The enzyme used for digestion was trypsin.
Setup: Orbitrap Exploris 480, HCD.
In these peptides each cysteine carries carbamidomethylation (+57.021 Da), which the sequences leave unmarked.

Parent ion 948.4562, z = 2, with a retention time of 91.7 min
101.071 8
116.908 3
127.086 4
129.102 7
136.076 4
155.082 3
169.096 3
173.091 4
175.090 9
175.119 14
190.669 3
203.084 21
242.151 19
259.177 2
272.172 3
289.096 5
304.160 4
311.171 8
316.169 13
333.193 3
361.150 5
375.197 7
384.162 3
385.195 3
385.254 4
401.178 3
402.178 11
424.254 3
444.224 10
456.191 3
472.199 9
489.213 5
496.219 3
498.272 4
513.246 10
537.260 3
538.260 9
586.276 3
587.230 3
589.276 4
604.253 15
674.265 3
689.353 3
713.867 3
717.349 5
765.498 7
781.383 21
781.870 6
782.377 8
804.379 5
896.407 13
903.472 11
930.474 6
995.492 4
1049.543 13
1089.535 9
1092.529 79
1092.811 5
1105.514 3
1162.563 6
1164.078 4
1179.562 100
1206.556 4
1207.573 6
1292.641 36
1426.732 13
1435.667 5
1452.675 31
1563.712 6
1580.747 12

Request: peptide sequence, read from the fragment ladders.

The 2+ precursor ion, m/z 948.4562, has neutral mass 1894.898 Da.

Beginning at water plus a proton (19.018), read the y ions from the C-terminus:
y1 175.119: +156.101 = R
y2 304.160: +129.041 = E
y3 375.197: +71.037 = A
y4 538.260: +163.063 = Y
y 781.383: +243.123 = possibly D + K, or R + S
y 896.407: +115.024 = D
y 995.492: +99.085 = V
y 1092.529: +97.037 = P
y 1179.562: +87.033 = S
y 1292.641: +113.079 = L/I
y 1452.675: +160.034 = C(+57.02)
y 1580.747: +128.072 = Q
From the end of the y ladder to the whole peptide (MH+): 315.16 = residues not identified by this step

b series read N-terminus first; origin at a proton (1.007):
b2 203.084: +202.077 = possibly A + M, or D + S, or T + T
b3 316.169: +113.085 = L/I
b4 444.224: +128.055 = Q
b5 604.253: +160.029 = C(+57.02)
b6 717.349: +113.096 = L/I
b7 804.379: +87.030 = S

These steps get as far as [gap 202.077]LQCLSPVD[gap 243.123]YAER, leaving the gaps open. Read L as L or I.

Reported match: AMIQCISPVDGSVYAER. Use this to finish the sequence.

202.077: AM, 202.078 by calculation
243.123: GSV, 243.122 by calculation
Total: 1894.892 Da calculated, 1894.898 Da from the precursor.

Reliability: very strong, 99%
Peak assignments:
m/z 175.119: y1
m/z 304.160: y2
m/z 375.197: y3
m/z 538.260: y4
m/z 781.383: y7
m/z 896.407: y8
m/z 995.492: y9
m/z 1092.529: y10
m/z 1179.562: y11
m/z 1292.641: y12
m/z 1452.675: y13
m/z 1580.747: y14
m/z 203.084: b2
m/z 316.169: b3
m/z 444.224: b4
m/z 604.253: b5
m/z 717.349: b6
m/z 804.379: b7
m/z 1435.667: y13-NH3
m/z 1563.712: y14-NH3
m/z 781.870: y14-H2O(2+)
m/z 587.230: b5-NH3
m/z 175.090: a2
m/z 242.151: int IQ
m/z 289.096: int QC
m/z 361.150: int CIS
m/z 402.178: int IQC
m/z 489.213: int QCIS
m/z 101.071: Imm-Q
m/z 136.076: Imm-Y
m/z 782.377: y14-H2O(2+)+i